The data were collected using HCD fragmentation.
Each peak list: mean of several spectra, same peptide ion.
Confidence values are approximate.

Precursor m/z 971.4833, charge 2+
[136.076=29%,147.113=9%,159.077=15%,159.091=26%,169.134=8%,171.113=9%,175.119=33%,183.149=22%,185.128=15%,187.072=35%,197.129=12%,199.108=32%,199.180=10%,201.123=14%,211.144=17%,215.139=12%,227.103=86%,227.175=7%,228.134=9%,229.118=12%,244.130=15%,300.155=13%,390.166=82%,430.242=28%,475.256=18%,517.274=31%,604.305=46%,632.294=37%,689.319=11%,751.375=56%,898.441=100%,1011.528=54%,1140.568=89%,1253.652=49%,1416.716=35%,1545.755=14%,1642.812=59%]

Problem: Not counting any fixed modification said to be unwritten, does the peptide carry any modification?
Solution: No modifications to list.

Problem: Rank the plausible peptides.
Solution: {"DALPEYIEIFFSSPSAR": "firm, 99%"}

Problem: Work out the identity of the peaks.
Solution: 898.441 y8, 1140.568 y10, 227.103 int(PE), 390.166 int(PEY), 1642.812 y14, 751.375 y7, 1011.528 y9, 1253.652 y11, 604.305 y6, 632.294 int(PEYIE), 1416.716 y12, 187.072 b2, 175.119 y1, 199.108 int(PE-CO), 517.274 y5, 136.076 Imm-Y, 430.242 y4, 183.149 int(LP-CO), 211.144 int(LP), 185.128 int(AL), 159.077 a2, 1545.755 y13, 300.155 b3, 689.319 b6

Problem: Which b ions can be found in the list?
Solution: b2, b3 and b6.